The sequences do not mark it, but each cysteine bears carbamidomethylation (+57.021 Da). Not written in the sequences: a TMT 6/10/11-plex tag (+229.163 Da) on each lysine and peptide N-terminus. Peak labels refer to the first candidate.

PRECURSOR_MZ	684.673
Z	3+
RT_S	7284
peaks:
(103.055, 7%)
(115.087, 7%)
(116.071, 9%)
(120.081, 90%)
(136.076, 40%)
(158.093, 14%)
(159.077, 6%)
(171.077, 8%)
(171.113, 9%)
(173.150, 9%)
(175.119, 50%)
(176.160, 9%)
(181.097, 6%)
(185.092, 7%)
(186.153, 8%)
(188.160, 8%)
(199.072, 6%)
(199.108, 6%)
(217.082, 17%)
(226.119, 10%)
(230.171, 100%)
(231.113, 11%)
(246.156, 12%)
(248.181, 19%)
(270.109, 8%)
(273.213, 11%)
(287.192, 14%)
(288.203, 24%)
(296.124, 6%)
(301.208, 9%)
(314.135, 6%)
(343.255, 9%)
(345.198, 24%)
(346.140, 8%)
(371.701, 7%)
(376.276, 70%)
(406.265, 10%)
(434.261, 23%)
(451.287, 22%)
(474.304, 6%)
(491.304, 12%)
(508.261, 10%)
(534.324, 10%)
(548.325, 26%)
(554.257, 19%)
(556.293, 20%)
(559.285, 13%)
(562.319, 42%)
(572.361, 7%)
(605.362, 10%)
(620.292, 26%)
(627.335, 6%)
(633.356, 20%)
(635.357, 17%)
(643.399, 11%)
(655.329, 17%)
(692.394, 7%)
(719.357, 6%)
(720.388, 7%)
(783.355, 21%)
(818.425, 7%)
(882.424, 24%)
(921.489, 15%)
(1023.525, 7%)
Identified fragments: imm F at 120.081; imm Y at 136.076; cleaved tag at 230.171; y2^2 at 246.156; a1 at 273.213; b1 at 301.208; y1 at 376.276; y2 at 491.304; y3 at 548.325; b4-64 at 556.293; b4 at 620.292; y4 at 635.357; b5-64 at 719.357; b5 at 783.355; b6-64 at 818.425; b6 at 882.424; y8 at 1023.525
Sequence: AM[+15.9949]GDYVFTDATSGDK [0.99]
Mods: oxidation on M2; Formula: C83[13C]8H140N18[15N]2O31S; Calculated mass: 2050.9923 Da; Bond coverage: 9 of 14; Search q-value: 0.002; Cleavage: one end was not made by the enzyme; Residues whose order the peaks leave open: M2-D4, T8-T11

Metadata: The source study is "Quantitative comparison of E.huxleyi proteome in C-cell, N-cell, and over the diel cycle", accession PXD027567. Organism(s): Emiliania huxleyi. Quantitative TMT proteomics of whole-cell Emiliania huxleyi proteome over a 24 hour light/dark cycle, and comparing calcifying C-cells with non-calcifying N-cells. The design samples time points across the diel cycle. Peptides were produced with trypsin as the protease. MS2 spectra: HCD, acquired on Q Exactive HF.